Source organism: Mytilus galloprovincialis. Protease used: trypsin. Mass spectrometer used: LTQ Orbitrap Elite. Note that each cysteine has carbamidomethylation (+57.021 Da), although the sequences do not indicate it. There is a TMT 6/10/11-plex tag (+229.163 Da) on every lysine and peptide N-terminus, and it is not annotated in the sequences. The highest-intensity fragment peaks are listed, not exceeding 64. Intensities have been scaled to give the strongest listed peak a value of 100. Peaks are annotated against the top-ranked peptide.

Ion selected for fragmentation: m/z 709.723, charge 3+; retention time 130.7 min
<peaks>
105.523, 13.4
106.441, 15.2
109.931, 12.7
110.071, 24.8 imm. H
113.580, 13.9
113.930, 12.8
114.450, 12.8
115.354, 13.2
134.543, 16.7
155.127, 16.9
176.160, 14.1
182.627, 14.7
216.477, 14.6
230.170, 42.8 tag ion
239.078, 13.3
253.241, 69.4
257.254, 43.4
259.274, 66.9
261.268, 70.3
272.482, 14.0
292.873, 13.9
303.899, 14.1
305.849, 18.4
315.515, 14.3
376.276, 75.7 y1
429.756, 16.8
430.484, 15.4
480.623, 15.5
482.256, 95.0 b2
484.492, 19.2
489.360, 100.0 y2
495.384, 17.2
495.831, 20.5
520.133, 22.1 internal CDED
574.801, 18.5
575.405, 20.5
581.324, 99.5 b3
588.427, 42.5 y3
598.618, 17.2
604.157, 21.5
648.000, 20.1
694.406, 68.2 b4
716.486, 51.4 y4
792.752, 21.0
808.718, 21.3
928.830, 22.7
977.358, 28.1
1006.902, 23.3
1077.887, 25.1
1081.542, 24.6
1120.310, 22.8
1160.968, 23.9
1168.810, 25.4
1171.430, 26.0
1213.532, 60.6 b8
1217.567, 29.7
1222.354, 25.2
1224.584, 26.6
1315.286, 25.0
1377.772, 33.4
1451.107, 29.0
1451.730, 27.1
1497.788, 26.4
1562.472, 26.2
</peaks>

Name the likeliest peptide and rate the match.
DHVLCDEDVVQVIK [0.99]

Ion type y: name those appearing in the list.
y1, y2, y3 and y4.

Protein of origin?
Developmentally-regulated GTP-binding protein 1 (MGAL_10B072161, A0A8B6FI54), residues 351 to 364 (not unique: other genes encoding it, 1).